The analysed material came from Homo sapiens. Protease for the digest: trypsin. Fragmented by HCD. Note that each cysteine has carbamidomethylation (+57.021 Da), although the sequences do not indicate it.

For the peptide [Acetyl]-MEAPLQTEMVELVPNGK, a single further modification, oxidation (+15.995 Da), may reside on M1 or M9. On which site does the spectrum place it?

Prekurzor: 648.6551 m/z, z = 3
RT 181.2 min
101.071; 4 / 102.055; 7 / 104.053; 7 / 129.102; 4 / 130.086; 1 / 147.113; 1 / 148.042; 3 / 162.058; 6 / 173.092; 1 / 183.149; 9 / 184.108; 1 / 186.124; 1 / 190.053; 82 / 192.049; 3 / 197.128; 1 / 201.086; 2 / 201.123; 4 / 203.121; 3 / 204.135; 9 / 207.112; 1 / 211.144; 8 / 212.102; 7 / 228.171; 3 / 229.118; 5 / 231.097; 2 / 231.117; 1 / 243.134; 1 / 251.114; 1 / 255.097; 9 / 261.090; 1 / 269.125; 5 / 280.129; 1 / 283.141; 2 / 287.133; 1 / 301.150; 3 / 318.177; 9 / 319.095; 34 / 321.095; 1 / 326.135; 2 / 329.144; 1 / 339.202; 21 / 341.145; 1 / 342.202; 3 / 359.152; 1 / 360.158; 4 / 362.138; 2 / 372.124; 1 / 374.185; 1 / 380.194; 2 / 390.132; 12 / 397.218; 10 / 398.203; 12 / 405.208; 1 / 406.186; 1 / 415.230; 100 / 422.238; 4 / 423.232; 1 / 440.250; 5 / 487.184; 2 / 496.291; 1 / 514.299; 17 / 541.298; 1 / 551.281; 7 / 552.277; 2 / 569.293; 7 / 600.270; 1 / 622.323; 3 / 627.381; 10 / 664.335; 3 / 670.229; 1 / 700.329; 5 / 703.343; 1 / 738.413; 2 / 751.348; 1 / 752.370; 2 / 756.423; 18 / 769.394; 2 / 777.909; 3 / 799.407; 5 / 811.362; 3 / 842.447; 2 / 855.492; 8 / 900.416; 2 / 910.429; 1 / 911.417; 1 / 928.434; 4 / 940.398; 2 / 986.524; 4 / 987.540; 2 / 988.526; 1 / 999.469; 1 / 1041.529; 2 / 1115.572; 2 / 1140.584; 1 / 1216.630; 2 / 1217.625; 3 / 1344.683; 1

The fragment evidence, b1 at 190.053, b2 at 319.095 and b3 at 390.132, agrees with M1 but not with M9. Answer: M1 ([Acetyl]-M[Oxidation]EAPLQTEMVELVPNGK).

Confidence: 99%
Interpreted peaks:
101.071: imm. Q
102.055: imm. E
104.053: imm. M
129.102: y1-H2O
130.086: y1-NH3
147.113: y1
162.058: a1
173.092: int(EA-CO)
183.149: int(PL-CO)
184.108: int(PN-CO)
186.124: y2-H2O
190.053: b1
197.128: int(VP)
201.086: int(EA)
201.123: int(VE-CO)
203.121: int(MV-CO)
204.135: y2
211.144: int(PL)
212.102: int(PN)
229.118: int(VE)
231.097: int(TE)
231.117: int(MV)
243.134: int(EL)
255.097: b2-CH4SO
261.090: int(EM)
269.125: int(PNG)
301.150: y3-NH3
318.177: y3
319.095: b2
326.135: b3-CH4SO
339.202: int(PLQ)
341.145: int(QTE-H2O)
342.202: int(VEL)
359.152: int(QTE)
360.158: int(EMV)
362.138: a3
372.124: b3-H2O
390.132: b3
397.218: y4-H2O
398.203: y4-NH3
415.230: y4
440.250: int(PLQT)
487.184: b4
514.299: y5
569.293: int(PLQTE)
600.270: b5
627.381: y6
664.335: y12-NH3++
700.329: int(PLQTEM)
738.413: y7-H2O
756.423: y7
769.394: y14-NH3++
777.909: y14++
811.362: b7-H2O
855.492: y8
940.398: b8-H2O
986.524: y9
1115.572: y10
1216.630: y11
1344.683: y12